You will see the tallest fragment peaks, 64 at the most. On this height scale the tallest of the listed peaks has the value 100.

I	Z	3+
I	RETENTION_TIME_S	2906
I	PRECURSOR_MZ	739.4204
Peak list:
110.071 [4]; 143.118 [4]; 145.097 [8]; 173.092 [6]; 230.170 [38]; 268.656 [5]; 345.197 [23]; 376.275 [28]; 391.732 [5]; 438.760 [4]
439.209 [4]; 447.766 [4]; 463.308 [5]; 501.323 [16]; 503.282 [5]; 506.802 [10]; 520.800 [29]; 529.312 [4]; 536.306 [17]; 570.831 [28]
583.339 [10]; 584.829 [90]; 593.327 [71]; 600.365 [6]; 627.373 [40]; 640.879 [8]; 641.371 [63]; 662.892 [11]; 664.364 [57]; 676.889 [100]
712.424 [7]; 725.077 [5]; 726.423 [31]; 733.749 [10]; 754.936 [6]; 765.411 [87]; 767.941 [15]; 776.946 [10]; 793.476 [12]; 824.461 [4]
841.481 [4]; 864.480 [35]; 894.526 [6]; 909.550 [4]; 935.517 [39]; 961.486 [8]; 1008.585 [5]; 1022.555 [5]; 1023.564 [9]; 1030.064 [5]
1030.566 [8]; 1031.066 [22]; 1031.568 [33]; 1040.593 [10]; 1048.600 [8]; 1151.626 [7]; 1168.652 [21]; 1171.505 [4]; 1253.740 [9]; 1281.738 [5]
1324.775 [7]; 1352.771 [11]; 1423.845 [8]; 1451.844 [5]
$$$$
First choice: [TMT6plex]-DVRPITEQIAVTAGC[Carbamidomethyl]K[TMT6plex]
Conf.: very high, 99%
Elemental formula: C90[13C]8H168N24[15N]2O29S
Error: -0.3 ppm
Share of listed intensity explained: 80%
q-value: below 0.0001
From protein: Carboxylesterase 1F (Ces1f, Q91WU0)
Protein positions: 259-274
Species: Mus musculus
Measured neutral mass: 2215.239 Da
Order not shown by the fragments: V2-R3, P4-E7
Fragment ions: 145.10 is int TA-CO; 173.09 is int TA; 230.17 is whole tag; 268.66 is y(2)++; 345.20 is b(1); 376.28 is y(1); 447.77 is b(6)-NH3++; 520.80 is b(7)++; 536.31 is y(2); 583.34 is b(3)-NH3; 584.83 is b(8)++; 593.33 is y(3); 600.37 is b(3); 641.37 is b(9)++; 664.36 is y(4); 676.89 is b(10)++; 726.42 is b(11)++; 733.75 is precursor-NH3+++; 765.41 is y(5); 767.94 is b(12)-H2O++; 776.95 is b(12)++; 793.48 is b(5)-NH3; 864.48 is y(6); 894.53 is b(6)-NH3; 935.52 is y(7); 1023.56 is b(7)-NH3; 1031.57 is y(8)-NH3; 1040.59 is b(7); 1048.60 is y(8); 1151.63 is b(8)-NH3; 1168.65 is b(8); 1253.74 is a(9); 1281.74 is b(9); 1324.78 is a(10); 1352.77 is b(10); 1423.85 is a(11); 1451.84 is b(11)

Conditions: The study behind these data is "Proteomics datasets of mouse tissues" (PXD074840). The specimen is from Mus musculus. Digestion of the proteins employed trypsin. Spectra were recorded on Orbitrap Exploris 240 using HCD fragmentation.